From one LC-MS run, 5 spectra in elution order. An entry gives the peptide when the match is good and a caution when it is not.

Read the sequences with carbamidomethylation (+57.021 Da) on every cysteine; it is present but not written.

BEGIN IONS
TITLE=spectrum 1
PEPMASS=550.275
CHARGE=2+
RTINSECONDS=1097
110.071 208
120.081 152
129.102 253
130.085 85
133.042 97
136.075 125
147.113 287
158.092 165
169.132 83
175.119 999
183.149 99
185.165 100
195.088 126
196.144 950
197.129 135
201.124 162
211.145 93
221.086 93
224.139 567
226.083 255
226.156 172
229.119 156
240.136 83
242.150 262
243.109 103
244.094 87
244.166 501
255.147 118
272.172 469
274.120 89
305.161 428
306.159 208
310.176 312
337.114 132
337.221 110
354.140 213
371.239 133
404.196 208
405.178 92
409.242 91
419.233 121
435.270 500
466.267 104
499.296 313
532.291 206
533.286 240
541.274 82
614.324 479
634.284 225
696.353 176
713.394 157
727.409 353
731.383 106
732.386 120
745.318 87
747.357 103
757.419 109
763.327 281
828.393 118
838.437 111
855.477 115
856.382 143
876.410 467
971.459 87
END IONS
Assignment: unassigned

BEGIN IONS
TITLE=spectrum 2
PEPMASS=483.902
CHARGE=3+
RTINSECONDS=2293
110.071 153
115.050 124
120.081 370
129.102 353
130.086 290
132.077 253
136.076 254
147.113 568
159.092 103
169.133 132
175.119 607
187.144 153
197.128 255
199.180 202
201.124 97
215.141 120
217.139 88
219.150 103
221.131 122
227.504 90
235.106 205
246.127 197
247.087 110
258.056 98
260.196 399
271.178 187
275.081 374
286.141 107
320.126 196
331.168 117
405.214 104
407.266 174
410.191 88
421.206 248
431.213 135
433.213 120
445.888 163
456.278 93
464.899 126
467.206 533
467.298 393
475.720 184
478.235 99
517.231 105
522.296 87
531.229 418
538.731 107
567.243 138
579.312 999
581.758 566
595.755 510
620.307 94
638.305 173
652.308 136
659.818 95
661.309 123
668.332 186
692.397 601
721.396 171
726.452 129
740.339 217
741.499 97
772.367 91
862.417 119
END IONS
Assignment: none found

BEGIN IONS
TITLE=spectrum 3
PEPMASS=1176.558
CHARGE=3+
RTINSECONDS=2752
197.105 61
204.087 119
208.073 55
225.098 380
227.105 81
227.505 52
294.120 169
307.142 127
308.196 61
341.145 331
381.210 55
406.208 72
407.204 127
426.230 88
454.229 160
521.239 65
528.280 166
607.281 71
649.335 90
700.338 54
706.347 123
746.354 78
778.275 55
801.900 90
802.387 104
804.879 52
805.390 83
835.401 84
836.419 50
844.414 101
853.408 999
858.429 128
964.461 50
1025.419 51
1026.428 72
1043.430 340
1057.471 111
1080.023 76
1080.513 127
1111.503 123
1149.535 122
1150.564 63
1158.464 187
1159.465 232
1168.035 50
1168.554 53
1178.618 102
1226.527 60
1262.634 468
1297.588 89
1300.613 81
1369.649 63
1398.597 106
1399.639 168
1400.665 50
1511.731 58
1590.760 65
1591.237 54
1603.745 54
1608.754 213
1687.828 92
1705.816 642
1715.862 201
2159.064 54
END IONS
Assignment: no reliable match

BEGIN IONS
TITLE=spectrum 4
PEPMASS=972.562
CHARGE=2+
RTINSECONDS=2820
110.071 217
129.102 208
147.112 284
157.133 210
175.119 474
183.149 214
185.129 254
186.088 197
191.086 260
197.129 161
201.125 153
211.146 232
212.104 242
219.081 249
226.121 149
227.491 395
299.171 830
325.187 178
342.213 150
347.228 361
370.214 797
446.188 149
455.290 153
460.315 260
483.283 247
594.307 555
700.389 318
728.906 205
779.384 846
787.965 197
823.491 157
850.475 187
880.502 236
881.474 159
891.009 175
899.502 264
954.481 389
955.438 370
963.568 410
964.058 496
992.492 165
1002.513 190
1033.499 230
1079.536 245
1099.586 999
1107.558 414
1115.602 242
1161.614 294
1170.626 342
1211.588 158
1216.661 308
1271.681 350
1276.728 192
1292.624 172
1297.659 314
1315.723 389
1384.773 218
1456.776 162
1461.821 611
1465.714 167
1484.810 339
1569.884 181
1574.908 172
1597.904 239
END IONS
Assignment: ALNALGQDVEKPLILTVK + a sodium ion in place of a proton (+21.982 Da) (site open)
How sure: 0.90
Alternative assignments: nothing close
From protein: Desmoglein 3 (DSG3, E1BM91); Organism: Bos taurus
Annotation:
m/z 299.171: b3
m/z 370.214: b4
m/z 1461.821: y13
m/z 964.058: precursor-17^2
m/z 963.568: precursor-18^2
m/z 347.228: y3
m/z 1484.810: b14
m/z 147.112: y1
m/z 899.502: b17^2
m/z 460.315: y4
m/z 185.129: b2
m/z 483.283: b5
m/z 1597.904: b15
m/z 880.502: y16^2
m/z 1033.499: b10
m/z 157.133: a2
m/z 129.102: y1-18
m/z 787.965: y14^2
m/z 1276.728: y11
m/z 891.009: b17-17^2
m/z 1574.908: y14
m/z 823.491: y15^2
m/z 342.213: a4

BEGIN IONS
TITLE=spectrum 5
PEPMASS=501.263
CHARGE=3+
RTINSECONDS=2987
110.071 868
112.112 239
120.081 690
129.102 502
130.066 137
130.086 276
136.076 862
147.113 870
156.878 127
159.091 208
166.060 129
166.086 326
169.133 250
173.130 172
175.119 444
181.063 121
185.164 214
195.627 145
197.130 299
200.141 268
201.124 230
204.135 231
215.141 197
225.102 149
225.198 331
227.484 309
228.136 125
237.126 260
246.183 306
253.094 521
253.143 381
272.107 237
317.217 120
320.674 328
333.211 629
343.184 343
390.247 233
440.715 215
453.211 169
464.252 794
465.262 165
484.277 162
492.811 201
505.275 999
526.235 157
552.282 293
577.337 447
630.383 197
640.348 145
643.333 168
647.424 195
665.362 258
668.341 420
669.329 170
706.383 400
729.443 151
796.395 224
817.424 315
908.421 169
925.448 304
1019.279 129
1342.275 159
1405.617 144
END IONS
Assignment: [Delta:H(2)C(2)]-LLHDYQELMSVK
How sure: 0.85
Alternative assignments: nothing close
Matched intensity: 55%; Bonds covered: 9 of 11; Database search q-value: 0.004; From protein: Keratin, type II cytoskeletal 78 (KRT78, A6QNX5); Organism: Bos taurus
Annotation:
m/z 505.275: b4
m/z 147.113: y1
m/z 110.071: immonium H
m/z 136.076: immonium Y
m/z 464.252: y4
m/z 333.211: y3
m/z 253.094: int HD
m/z 129.102: y1-18
m/z 577.337: y5
m/z 668.341: b5
m/z 706.383: y6
m/z 253.143: b4^2
m/z 225.198: a2
m/z 817.424: y7-17
m/z 246.183: y2
m/z 925.448: b7
m/z 130.086: y1-17
m/z 112.112: a1
m/z 390.247: b3
m/z 796.395: b6
m/z 669.329: b11-18^2
m/z 908.421: b7-17
m/z 640.348: a5
m/z 195.627: b3^2

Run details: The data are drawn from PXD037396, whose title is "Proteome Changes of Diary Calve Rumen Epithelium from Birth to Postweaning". Material from Bos taurus was analysed. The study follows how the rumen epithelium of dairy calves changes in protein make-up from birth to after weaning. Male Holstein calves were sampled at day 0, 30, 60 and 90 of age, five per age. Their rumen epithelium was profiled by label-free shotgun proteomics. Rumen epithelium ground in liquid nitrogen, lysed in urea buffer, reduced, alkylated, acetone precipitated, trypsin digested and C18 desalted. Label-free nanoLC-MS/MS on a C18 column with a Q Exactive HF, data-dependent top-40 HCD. The sample: strain: Holstein; material: rumen epithelium. Proteolysis: trypsin. Instrument: Q Exactive HF; fragmentation: HCD.